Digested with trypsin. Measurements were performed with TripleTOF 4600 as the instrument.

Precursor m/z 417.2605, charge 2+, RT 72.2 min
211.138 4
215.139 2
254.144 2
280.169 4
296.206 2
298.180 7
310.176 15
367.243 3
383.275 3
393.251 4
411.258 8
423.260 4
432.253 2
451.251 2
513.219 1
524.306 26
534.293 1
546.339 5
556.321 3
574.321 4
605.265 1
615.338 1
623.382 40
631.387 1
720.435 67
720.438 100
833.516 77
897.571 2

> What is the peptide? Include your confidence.
* LPVTLYK, 0.99

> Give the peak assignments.
310.176 (y2); 423.260 (y3); 524.306 (y4); 623.382 (y5); 720.435 (y6); 411.258 (b4); 254.144 (y4-NH3++); 393.251 (b4-H2O); 833.516 (precursor); 215.139 (int(TL)); 574.321 (int(PVTLY))